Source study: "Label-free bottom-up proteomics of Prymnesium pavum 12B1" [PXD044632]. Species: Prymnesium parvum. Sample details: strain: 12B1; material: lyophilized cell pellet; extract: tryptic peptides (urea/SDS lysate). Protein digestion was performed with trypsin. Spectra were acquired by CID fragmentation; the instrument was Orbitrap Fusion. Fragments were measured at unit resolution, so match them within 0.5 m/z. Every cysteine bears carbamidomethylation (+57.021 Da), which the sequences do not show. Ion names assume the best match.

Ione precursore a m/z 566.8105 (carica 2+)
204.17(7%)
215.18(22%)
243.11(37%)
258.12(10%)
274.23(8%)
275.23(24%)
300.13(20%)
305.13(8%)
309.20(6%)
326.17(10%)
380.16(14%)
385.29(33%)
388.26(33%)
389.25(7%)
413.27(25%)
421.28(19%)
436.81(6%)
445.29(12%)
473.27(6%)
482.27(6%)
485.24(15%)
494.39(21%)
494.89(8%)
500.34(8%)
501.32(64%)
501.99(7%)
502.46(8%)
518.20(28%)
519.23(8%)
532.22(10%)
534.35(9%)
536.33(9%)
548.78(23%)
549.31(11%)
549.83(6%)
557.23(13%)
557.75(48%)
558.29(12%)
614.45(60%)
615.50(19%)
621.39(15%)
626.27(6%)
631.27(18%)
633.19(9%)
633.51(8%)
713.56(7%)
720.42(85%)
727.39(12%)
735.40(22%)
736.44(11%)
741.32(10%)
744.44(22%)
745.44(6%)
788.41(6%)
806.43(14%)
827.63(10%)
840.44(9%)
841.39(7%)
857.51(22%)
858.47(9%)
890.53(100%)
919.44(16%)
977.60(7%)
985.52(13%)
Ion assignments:
204.17 → y(2)
388.26 → y(4)
445.29 → y(5)
532.22 → y(6)
633.51 → y(7)
720.42 → y(8)
890.53 → y(10)
243.11 → b(2)
300.13 → b(3)
413.27 → b(4)
500.34 → b(5)
436.81 → y(10)-H2O^2+
501.32 → y(11)-H2O^2+
482.27 → b(5)-H2O
727.39 → b(8)-H2O
215.18 → a(2)
385.29 → a(4)
788.41 → a(9)
557.75 → parent-H2O^2+
389.25 → y(4) iso1
ID: LEGLSTSGALGK - 0.80 or LEGLSTSGLAGK - 0.15